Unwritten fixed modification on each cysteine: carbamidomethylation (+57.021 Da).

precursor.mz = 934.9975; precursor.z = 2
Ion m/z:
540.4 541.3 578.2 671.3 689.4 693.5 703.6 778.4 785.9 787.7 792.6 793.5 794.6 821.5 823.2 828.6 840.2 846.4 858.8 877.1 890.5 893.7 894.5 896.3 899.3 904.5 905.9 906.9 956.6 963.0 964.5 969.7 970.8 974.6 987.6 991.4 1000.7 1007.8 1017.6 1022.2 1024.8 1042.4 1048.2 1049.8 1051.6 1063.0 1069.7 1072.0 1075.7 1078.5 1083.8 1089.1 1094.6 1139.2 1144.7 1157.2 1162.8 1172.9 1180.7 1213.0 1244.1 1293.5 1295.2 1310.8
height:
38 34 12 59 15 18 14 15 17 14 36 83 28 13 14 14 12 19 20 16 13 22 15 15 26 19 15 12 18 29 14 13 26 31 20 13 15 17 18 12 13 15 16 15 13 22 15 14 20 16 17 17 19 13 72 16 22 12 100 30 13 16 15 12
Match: (+42.01)-SEETSIPGIIASTPPISK - high
Elemental formula: C82H137N19O30; Monoisotopic mass: 1867.9779 Da; Error: +1.4 ppm; Share of listed intensity explained: 17%; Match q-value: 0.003; Species: Schizosaccharomyces pombe; Residues the ladder does not order: S1-I6, G8-I9, A11-K18
Ion assignments: 1083.8 = y11 | 1180.7 = y12 +P | 689.4 = b6 | 956.6 = b9 +PGI | 1069.7 = b10 +I | 671.3 = b6-18 | 1051.6 = b10-18

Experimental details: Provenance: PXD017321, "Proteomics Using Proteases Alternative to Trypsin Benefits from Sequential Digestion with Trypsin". The sample was sourced from Schizosaccharomyces pombe OY26. Experimental condition: strain: oy26; material: whole cell lysate; extract: in-gel digest with AspN. The proteins underwent Asp-N digestion. MS/MS on LTQ Orbitrap Elite, fragmentation by CID. MS2 resolution: low (0.5 m/z tolerance).